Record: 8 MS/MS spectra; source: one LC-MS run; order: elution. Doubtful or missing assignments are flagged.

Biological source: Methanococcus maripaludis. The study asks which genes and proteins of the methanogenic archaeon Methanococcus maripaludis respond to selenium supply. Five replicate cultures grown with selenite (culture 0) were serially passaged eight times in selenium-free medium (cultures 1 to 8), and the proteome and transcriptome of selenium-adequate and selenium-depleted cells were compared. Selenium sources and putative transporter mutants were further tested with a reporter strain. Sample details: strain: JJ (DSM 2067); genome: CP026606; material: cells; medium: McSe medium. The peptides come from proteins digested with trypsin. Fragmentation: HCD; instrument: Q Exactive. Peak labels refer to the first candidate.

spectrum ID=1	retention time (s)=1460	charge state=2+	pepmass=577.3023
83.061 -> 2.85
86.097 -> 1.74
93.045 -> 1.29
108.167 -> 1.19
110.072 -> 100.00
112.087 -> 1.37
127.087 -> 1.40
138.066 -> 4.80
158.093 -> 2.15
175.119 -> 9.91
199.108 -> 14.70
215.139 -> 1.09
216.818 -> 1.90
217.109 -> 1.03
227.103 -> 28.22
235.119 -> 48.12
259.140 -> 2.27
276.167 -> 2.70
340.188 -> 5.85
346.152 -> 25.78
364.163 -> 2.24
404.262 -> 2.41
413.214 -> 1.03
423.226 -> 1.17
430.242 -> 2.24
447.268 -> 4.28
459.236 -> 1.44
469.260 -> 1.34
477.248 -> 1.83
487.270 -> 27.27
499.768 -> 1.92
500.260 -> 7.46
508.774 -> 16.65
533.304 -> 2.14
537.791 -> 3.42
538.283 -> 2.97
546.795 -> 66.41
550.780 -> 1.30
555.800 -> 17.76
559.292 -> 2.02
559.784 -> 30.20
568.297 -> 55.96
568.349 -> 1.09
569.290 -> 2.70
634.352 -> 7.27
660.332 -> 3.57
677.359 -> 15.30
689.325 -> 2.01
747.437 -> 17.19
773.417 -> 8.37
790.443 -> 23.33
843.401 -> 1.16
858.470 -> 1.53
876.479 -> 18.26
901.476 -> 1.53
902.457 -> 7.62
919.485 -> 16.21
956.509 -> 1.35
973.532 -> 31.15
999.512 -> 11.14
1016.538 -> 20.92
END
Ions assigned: 175.119 y1 +R, 276.167 y2 +T, 447.268 y3 +K[Carbamyl], 677.359 y5 +TE, 790.443 y6 +I, 919.485 y7 +E, 1016.538 y8 +P, 508.774 y8 2+, 235.119 b2 +HP, 364.163 b3 +E, 477.248 b4 +I, 158.093 y1-NH3, 259.140 y2-NH3, 430.242 y3-NH3, 660.332 y5-NH3, 773.417 y6-NH3, 901.476 y7-H2O, 902.457 y7-NH3, 999.512 y8-NH3, 499.768 y8-H2O 2+, 500.260 y8-NH3 2+, 217.109 b2-H2O, 346.152 b3-H2O, 459.236 b4-H2O, 689.325 b6-H2O, 568.297 precursor-H2O 2+, 199.108 int PE-CO, 215.139 int IT, 227.103 int PE, 340.188 int PEI, 86.097 imm(L/I), 110.072 imm(H), 112.087 imm(R-NH3)
ID: HPEITEK[Carbamyl]TR
Chance of being right: 90%
PTMs: carbamylation on K7
Chemical formula: C48H80N16O17
Explained intensity: 64%
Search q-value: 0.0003
Taxon: Methanococcus maripaludis

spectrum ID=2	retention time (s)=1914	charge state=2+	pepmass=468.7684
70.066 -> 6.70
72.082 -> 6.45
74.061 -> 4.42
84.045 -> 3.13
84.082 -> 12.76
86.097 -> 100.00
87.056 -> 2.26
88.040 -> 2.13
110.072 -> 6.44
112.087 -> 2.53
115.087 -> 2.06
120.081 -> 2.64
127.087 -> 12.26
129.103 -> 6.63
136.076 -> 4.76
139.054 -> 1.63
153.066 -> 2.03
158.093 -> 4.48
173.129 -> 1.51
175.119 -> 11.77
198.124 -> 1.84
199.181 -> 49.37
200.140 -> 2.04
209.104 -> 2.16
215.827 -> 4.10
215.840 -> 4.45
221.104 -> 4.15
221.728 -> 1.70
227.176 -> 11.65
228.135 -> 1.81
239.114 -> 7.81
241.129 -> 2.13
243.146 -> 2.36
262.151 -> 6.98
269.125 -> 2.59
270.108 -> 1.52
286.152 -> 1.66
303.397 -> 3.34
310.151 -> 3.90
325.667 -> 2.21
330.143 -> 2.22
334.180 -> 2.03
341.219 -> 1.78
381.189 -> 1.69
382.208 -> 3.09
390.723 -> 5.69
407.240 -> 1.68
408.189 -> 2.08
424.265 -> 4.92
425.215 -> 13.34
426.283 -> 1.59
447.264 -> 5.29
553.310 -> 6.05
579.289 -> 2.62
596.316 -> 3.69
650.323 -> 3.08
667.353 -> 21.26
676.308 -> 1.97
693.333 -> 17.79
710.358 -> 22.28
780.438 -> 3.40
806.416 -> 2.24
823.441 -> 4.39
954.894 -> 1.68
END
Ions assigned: 175.119 y1 +R, 262.151 y2 +S, 425.215 y3 +Y, 596.316 y4 +K[Carbamyl], 710.358 y5 +N, 823.441 y6 +L, 227.176 b2 +LL, 341.219 b3 +N, 158.093 y1-NH3, 408.189 y3-NH3, 579.289 y4-NH3, 693.333 y5-NH3, 806.416 y6-NH3, 199.181 a2, 200.140 int LN-CO, 228.135 int LN, 286.152 int NK[Carbamyl], 86.097 imm(L/I), 87.056 imm(N), 112.087 imm(R-NH3), 136.076 imm(Y)
ID: LLNK[Carbamyl]YSR
Chance of being right: 45%
Other contenders: ILNK[Carbamyl]YSR (confidence 45%)
I/L variants: identical fragment masses.

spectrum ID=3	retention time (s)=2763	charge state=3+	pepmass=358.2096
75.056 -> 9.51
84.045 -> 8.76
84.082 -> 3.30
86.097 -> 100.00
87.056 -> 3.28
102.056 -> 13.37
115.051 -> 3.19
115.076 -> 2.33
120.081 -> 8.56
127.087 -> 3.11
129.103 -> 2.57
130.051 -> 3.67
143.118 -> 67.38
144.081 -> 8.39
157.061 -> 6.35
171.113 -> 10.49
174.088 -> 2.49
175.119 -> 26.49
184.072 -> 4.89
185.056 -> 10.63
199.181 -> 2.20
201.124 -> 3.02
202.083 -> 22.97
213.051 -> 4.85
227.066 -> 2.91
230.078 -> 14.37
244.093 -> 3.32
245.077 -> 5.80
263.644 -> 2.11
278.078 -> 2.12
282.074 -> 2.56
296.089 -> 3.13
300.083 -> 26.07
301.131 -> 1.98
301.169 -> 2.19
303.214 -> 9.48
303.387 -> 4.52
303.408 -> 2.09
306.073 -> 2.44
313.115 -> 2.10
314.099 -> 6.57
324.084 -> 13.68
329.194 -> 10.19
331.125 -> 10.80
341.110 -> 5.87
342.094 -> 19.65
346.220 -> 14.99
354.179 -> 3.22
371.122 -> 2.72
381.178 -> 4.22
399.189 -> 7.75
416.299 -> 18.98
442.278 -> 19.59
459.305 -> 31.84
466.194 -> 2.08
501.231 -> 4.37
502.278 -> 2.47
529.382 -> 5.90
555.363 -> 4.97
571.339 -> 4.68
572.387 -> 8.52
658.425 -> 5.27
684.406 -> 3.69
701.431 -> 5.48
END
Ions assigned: 175.119 y1 +R, 346.220 y2 +K[Carbamyl], 459.305 y3 +L, 572.387 y4 +I, 701.431 y5 +E, 501.231 b4, 329.194 y2-NH3, 442.278 y3-NH3, 555.363 y4-NH3, 684.406 y5-NH3, 354.179 b3-H2O, 84.045 imm(E-H2O), 84.082 imm(K-NH3), 86.097 imm(L/I), 87.056 imm(N), 102.056 imm(E)
ID: KENEILK[Carbamyl]R
Chance of being right: 90%
PTMs: carbamylation on K7
Chemical formula: C45H81N15O15
Explained intensity: 41%
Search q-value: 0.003
Taxon: Methanococcus maripaludis

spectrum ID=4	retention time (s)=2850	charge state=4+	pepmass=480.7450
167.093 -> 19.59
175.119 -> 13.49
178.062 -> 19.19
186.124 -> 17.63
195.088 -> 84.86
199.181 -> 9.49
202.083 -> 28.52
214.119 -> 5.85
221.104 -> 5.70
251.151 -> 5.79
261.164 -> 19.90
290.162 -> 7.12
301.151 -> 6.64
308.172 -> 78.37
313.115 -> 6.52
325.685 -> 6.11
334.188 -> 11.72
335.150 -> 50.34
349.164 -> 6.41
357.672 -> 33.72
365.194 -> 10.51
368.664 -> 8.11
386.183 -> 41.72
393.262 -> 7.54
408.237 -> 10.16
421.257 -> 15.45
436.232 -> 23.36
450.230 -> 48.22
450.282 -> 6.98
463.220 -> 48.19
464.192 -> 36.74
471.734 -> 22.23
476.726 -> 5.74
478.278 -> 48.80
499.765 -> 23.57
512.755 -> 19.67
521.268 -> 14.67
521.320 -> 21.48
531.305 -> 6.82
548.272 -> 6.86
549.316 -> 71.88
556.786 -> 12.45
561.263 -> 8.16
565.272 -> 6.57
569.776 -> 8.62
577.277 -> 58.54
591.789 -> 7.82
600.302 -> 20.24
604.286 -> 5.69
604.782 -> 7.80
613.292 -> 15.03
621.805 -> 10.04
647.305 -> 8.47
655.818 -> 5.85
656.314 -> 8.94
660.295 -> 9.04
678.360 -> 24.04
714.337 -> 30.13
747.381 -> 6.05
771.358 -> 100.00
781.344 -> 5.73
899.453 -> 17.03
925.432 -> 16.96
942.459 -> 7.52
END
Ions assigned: 175.119 y1 +R, 335.150 y2 +C[Carbamidomethyl], 464.192 y3 +E, 577.277 y4 +L, 714.337 y5 +H, 357.672 y5 2+, 771.358 y6 +G, 386.183 y6 2+, 942.459 y7 +K[Carbamyl], 471.734 y7 2+, 521.268 y8 2+ +V, 621.805 y10 2+ +SN, 195.088 b2 +GH, 308.172 b3 +L, 421.257 b4 +I, 478.278 b5 +G, 549.316 b6 +A, 678.360 b7 +E, 925.432 y7-NH3, 463.220 y7-NH3 2+, 512.755 y8-NH3 2+, 569.776 y9-NH3 2+, 613.292 y10-NH3 2+, 290.162 b3-H2O, 531.305 b6-H2O, 747.381 b8-H2O, 167.093 a2, 393.262 a4, 450.282 a5, 521.320 a6, 186.124 int NV-CO, 202.083 int SN, 214.119 int NV, 251.151 int HL, 301.151 int SNV
ID: GHLIGAESNVK[Carbamyl]GHLEC[Carbamidomethyl]R
Chance of being right: 85%
PTMs: carbamylation on K11 and carbamidomethylation on C16
Chemical formula: C79H130N28O26S
Explained intensity: 74%
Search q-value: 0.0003

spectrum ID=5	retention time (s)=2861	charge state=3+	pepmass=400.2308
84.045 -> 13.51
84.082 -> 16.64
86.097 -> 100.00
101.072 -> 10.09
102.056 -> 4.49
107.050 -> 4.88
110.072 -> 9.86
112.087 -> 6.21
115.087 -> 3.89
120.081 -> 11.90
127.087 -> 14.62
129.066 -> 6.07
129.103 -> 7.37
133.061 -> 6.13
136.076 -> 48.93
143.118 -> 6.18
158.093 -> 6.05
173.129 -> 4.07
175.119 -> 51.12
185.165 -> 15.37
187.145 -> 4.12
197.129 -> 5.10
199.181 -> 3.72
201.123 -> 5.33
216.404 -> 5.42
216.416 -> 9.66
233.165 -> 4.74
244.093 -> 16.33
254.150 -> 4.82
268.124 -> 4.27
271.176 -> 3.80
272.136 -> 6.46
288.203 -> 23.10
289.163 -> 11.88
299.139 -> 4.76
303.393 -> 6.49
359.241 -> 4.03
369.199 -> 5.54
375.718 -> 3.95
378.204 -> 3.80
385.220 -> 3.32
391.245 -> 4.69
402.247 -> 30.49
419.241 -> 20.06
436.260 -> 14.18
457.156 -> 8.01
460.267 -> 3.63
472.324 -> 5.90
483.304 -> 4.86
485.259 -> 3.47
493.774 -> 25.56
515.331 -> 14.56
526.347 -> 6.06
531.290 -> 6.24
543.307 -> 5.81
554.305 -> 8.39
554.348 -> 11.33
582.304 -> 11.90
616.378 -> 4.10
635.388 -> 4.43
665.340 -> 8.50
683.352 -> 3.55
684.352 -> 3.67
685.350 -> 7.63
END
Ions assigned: 175.119 y1 +R, 289.163 y2 +N, 402.247 y3 +I, 515.331 y4 +L, 616.378 y5 +T, 419.241 b3 +RVY, 582.304 b4 +Y, 683.352 b5 +T, 158.093 y1-NH3, 272.136 y2-NH3, 385.220 y3-NH3, 665.340 b5-H2O, 391.245 a3, 554.305 a4, 378.204 int YTL, 86.097 imm(L/I), 112.087 imm(R-NH3), 136.076 imm(Y), 684.352 b5 iso1
ID: RVYYTLINR isolated at M+1
Chance of being right: 99%
PTMs: none
Chemical formula: C55H88N16O14
Explained intensity: 49%
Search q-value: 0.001
Taxon: Methanococcus maripaludis

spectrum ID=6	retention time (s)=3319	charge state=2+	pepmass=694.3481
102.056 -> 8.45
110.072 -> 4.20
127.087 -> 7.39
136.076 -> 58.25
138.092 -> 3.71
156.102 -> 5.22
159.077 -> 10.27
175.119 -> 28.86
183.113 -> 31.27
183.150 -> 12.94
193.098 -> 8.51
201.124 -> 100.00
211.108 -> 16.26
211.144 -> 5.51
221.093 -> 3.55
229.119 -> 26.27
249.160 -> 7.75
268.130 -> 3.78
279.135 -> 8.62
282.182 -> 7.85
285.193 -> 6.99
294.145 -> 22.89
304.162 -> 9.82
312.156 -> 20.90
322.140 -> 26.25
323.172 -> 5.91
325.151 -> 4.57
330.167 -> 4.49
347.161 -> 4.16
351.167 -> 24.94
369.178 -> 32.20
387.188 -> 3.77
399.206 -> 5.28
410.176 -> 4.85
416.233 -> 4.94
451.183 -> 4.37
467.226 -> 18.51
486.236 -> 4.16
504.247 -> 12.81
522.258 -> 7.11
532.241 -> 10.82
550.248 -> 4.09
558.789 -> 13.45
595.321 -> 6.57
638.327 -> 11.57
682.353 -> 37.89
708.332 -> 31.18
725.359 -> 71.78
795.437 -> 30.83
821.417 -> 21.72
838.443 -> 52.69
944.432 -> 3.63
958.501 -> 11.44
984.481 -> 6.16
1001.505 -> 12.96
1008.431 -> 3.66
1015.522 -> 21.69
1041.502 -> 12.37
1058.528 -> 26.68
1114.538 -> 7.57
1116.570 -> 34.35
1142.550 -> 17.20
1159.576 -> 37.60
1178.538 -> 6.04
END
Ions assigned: 175.119 y1 +R, 304.162 y2 +E, 467.226 y3 +Y, 638.327 y4 +K[Carbamyl], 725.359 y5 +S, 838.443 y6 +I, 1001.505 y7 +Y, 1058.528 y8 +G, 1159.576 y9 +T, 229.119 b2 +EV, 330.167 b3 +T, 387.188 b4 +G, 550.248 b5 +Y, 708.332 y5-NH3, 821.417 y6-NH3, 984.481 y7-NH3, 1041.502 y8-NH3, 1142.550 y9-NH3, 211.108 b2-H2O, 312.156 b3-H2O, 369.178 b4-H2O, 532.241 b5-H2O, 102.056 a1, 201.124 a2, 522.258 a5, 159.077 int TG, 193.098 int GY-CO, 221.093 int GY, 322.140 int TGY, 136.076 imm(Y)
ID: EVTGYISK[Carbamyl]YER
Chance of being right: 90%
PTMs: carbamylation on K8
Chemical formula: C61H94N16O21
Explained intensity: 65%
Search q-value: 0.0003
Taxon: Methanococcus maripaludis

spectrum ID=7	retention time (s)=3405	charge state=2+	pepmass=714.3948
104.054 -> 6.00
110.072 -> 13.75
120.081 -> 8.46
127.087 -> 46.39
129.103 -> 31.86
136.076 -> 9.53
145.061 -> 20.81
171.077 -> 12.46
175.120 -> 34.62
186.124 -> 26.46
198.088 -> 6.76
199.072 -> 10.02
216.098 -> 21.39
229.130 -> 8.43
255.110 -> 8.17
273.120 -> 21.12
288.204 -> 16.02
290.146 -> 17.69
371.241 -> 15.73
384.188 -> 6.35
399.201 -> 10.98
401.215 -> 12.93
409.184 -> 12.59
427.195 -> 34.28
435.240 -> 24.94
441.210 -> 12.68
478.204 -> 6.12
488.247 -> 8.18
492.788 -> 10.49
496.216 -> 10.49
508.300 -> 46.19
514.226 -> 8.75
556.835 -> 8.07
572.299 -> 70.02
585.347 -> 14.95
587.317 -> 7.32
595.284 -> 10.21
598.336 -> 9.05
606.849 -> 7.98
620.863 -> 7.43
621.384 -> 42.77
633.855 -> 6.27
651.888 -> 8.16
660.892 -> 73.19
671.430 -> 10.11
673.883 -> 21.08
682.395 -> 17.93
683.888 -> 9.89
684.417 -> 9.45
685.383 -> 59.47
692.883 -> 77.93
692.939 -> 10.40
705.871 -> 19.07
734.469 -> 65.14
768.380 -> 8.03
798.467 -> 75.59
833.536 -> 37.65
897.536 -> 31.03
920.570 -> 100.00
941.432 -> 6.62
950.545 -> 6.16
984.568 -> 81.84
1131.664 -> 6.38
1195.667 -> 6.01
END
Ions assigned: 175.120 y1 +R, 288.204 y2 +L, 435.240 y3 +M[Oxidation], 572.299 y4 +H, 685.383 y5 +L, 798.467 y6 +L, 897.536 y7 +V, 984.568 y8 +S, 492.788 y8 2+, 606.849 y10 2+ +GK[Carbamyl], 145.061 b2 +SG, 216.098 b3 +A, 273.120 b4 +G, 371.241 y3-CH4SO, 508.300 y4-CH4SO, 621.384 y5-CH4SO, 734.469 y6-CH4SO, 833.536 y7-CH4SO, 920.570 y8-CH4SO, 1195.667 y10-NH3, 598.336 y10-NH3 2+, 633.855 y11-NH3 2+, 198.088 b3-H2O, 255.110 b4-H2O, 427.195 b5-NH3, 514.226 b6-NH3, 682.395 precursor-CH4SO 2+, 229.130 int GK[Carbamyl], 104.054 imm(M), 110.072 imm(H)
ID: SGAGK[Carbamyl]SVLLHM[Oxidation]LR
Chance of being right: 90%
PTMs: carbamylation on K5 and oxidation on M11
Chemical formula: C60H106N20O18S
Explained intensity: 62%
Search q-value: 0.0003

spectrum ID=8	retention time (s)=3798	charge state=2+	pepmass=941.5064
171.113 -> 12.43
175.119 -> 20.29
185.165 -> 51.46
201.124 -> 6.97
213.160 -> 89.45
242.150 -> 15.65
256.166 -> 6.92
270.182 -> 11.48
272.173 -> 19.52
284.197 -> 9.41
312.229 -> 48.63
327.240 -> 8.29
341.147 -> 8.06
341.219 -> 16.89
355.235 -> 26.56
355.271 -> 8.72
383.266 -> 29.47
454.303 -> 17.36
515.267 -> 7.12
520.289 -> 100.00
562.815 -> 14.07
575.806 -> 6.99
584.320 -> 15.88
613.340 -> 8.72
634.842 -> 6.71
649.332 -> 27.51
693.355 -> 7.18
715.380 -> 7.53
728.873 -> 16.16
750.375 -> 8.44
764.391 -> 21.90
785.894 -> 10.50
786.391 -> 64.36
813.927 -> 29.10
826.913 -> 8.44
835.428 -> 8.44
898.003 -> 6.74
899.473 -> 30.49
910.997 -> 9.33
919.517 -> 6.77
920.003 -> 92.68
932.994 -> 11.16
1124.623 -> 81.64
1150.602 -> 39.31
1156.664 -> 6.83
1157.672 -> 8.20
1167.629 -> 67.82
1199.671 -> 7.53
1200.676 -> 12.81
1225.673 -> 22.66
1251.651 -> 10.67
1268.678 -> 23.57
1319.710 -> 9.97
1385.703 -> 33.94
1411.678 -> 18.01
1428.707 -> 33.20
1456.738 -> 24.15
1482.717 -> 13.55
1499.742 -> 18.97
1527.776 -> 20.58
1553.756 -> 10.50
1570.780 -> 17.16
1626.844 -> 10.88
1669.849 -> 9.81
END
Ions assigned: 175.119 y1 +R, 520.289 y4 +PTF, 649.332 y5 +E, 786.391 y6 +H, 899.473 y7 +I, 1167.629 y9 +PK[Carbamyl], 584.320 y9 2+, 1268.678 y10 +T, 634.842 y10 2+, 1428.707 y11 +C[Carbamidomethyl], 1499.742 y12 +A, 750.375 y12 2+, 1570.780 y13 +A, 785.894 y13 2+, 1669.849 y14 +V, 835.428 y14 2+, 213.160 b2 +IV, 312.229 b3 +V, 383.266 b4 +A, 454.303 b5 +A, 715.380 b7 +C[Carbamidomethyl]T, 1150.602 y9-NH3, 575.806 y9-NH3 2+, 1251.651 y10-NH3, 1411.678 y11-NH3, 1482.717 y12-NH3, 1553.756 y13-NH3, 826.913 y14-NH3 2+, 185.165 a2, 355.271 a4, 932.994 precursor-NH3 2+, 171.113 int VA, 242.150 int VAA, 270.182 int VVA, 341.219 int VVAA
ID: IVVAAC[Carbamidomethyl]TPK[Carbamyl]IHEPTFR
Chance of being right: 90%
PTMs: carbamidomethylation on C6 and carbamylation on K9
Chemical formula: C84H136N24O23S
Explained intensity: 62%
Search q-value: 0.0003
Taxon: Methanococcus maripaludis